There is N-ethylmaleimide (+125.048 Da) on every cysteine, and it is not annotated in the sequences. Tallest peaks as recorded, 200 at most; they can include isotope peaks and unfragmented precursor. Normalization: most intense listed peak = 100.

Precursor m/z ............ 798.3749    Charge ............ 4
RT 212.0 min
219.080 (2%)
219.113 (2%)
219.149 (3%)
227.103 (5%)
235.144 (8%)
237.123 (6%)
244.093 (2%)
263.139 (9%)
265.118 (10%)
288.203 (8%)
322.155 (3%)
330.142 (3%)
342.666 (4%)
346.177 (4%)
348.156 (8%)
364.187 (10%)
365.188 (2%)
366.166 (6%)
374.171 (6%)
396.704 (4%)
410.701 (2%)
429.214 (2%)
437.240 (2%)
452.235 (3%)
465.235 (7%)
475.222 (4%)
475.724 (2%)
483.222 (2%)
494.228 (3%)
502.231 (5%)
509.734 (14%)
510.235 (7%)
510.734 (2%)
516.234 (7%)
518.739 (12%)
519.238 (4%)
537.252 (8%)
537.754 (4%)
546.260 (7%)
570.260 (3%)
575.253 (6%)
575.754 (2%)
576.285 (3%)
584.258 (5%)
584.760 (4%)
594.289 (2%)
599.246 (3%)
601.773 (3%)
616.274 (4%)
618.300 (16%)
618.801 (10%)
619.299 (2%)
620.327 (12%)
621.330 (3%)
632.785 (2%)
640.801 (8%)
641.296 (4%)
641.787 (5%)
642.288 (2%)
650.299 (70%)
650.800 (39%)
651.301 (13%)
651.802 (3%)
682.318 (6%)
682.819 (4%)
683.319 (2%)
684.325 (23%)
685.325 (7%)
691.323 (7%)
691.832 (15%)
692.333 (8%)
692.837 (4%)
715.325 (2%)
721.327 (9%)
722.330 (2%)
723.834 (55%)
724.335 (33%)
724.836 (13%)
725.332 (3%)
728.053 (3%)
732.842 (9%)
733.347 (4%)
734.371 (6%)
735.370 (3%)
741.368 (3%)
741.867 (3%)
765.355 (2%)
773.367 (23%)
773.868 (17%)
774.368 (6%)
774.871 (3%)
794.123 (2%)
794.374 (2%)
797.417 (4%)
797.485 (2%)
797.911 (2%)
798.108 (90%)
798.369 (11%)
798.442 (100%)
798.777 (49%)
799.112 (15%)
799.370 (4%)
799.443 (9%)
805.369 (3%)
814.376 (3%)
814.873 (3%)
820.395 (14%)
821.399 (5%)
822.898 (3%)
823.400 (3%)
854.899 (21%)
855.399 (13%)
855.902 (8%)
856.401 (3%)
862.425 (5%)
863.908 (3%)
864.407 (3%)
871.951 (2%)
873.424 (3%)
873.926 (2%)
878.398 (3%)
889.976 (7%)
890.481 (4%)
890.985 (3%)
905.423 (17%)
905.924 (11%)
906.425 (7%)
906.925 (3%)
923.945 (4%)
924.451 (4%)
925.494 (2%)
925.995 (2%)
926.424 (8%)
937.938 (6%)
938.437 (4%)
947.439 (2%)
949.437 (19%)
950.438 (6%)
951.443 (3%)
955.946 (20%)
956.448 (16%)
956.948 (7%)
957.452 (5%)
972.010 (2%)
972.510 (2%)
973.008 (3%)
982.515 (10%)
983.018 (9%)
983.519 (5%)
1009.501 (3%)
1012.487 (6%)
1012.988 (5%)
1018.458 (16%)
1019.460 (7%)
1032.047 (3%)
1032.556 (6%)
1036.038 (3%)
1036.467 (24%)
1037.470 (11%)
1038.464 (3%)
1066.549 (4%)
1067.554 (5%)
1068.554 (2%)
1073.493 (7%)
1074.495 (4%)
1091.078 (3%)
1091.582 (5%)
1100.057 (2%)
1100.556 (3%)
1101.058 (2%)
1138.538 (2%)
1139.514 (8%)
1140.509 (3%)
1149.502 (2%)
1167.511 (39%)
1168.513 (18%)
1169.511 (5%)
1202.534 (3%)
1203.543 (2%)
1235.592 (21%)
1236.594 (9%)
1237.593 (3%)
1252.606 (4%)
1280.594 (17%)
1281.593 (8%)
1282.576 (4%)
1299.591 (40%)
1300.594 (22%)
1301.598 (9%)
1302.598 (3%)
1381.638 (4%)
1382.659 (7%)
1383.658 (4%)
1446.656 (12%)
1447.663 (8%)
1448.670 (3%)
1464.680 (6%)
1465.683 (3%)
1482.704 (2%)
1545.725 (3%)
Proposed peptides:
#1 ASYRDQVESMLTTYVFPEFQNPAGHM[+15.9949]R (very high)
Molecular formula: C140H208N38O44S2
Theoretical neutral mass: 3189.4648 Da
Explained intensity: 74%
Residues whose order the peaks leave open: A1-Q6, Q20-N21, P22-A23, G24-H25, M26-R27
Peak annotations: internal-SM at 219.080, internal-PE at 227.103, internal-YV-CO at 235.144, internal-TY-CO at 237.123, internal-DQ at 244.093, internal-YV at 263.139, internal-TY at 265.118, y2 at 322.155, y6++ at 342.666, internal-MLT at 346.177, internal-TTY-H2O at 348.156, internal-TYV at 364.187, internal-TYV isotope at 365.188, internal-TTY at 366.166, internal-FPE at 374.171, b7++ at 410.701, y4-CH4SO at 452.235, internal-TTYV at 465.235, b8++ at 475.222, b8++ isotope at 475.724, internal-PEFQ at 502.231, b9-H2O++ at 509.734, b9-H2O++ isotope at 510.235, b9-H2O++ 2nd isotope at 510.734, y4 at 516.234, b9++ at 518.739, b9++ isotope at 519.238, y9++ at 537.252, y9++ isotope at 537.754, b5-H2O at 575.253, b10++ at 584.258, b10++ isotope at 584.760, y10++ at 601.773, internal-PEFQN at 616.274, y11-CH4SO++ at 618.300, y11-CH4SO++ isotope at 618.801, y11-CH4SO++ 2nd isotope at 619.299, y6-CH4SO at 620.327, y6-CH4SO isotope at 621.330, b11++ at 640.801, y11-NH3++ at 641.787, y11-NH3++ isotope at 642.288, y11++ at 650.299, y11++ isotope at 650.800, y11++ 2nd isotope at 651.301, y11++ 3rd isotope at 651.802, b12-H2O++ at 682.318, b12-H2O++ isotope at 682.819, b12-H2O++ 2nd isotope at 683.319, y6 at 684.325, y6 isotope at 685.325, b12++ at 691.323, y12-CH4SO++ at 691.832, y12-CH4SO++ isotope at 692.333, y12-CH4SO++ 2nd isotope at 692.837, y12-NH3++ at 715.325, b6 at 721.327, b6 isotope at 722.330, y12++ at 723.834, y12++ isotope at 724.335, y12++ 2nd isotope at 724.836, y12++ 3rd isotope at 725.332, b13-H2O++ at 732.842, b13-H2O++ isotope at 733.347, y7-CH4SO at 734.371, y7-CH4SO isotope at 735.370, y13-CH4SO++ at 741.368, y13-CH4SO++ isotope at 741.867, y13++ at 773.367, y13++ isotope at 773.868, y13++ 2nd isotope at 774.368, y13++ 3rd isotope at 774.871, parent-NH3++++ at 794.123, parent-NH3++++ isotope at 794.374, parent++++ at 798.369, b14-H2O++ at 814.376, b14-H2O++ isotope at 814.873, b7 at 820.395, b7 isotope at 821.399, y14-CH4SO++ at 822.898, y14-CH4SO++ isotope at 823.400, y14++ at 854.899, y14++ isotope at 855.399, y14++ 2nd isotope at 855.902, y14++ 3rd isotope at 856.401, y8-CH4SO at 862.425, b15-H2O++ at 863.908, b15-H2O++ isotope at 864.407, y15-CH4SO++ at 873.424, y15-CH4SO++ isotope at 873.926, y15++ at 905.423, y15++ isotope at 905.924, y15++ 2nd isotope at 906.425, y15++ 3rd isotope at 906.925, y16-CH4SO++ at 923.945, y16-CH4SO++ isotope at 924.451, y8 at 926.424, b16-NH3++ at 937.938, b16-NH3++ isotope at 938.437, y16-NH3++ at 947.439, b8 at 949.437, b8 isotope at 950.438, b8 2nd isotope at 951.443, y16++ at 955.946, y16++ isotope at 956.448, y16++ 2nd isotope at 956.948, y16++ 3rd isotope at 957.452, y9-CH4SO at 1009.501, y17++ at 1012.487, y17++ isotope at 1012.988, b9-H2O at 1018.458, b9-H2O isotope at 1019.460, b9 at 1036.467, b9 isotope at 1037.470, b9 2nd isotope at 1038.464, y9 at 1073.493, y9 isotope at 1074.495, y10-CH4SO at 1138.538, a10 at 1139.514, a10 isotope at 1140.509, b10-H2O at 1149.502, b10 at 1167.511, b10 isotope at 1168.513, b10 2nd isotope at 1169.511, y10 at 1202.534, y10 isotope at 1203.543, y11-CH4SO at 1235.592, y11-CH4SO isotope at 1236.594, y11-CH4SO 2nd isotope at 1237.593, a11 at 1252.606, b11 at 1280.594, b11 isotope at 1281.593, y11 at 1299.591, y11 isotope at 1300.594, y11 2nd isotope at 1301.598, y11 3rd isotope at 1302.598, b12 at 1381.638, y12-CH4SO at 1382.659, y12-CH4SO isotope at 1383.658, y12 at 1446.656, y12 isotope at 1447.663, y12 2nd isotope at 1448.670, b13-H2O at 1464.680, b13-H2O isotope at 1465.683, y13 at 1545.725

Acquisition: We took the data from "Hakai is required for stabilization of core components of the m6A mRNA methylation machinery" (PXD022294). The sample was obtained from Drosophila melanogaster. The digestion used trypsin. The measurements used Q Exactive Plus as the mass spectrometer and HCD for fragmentation.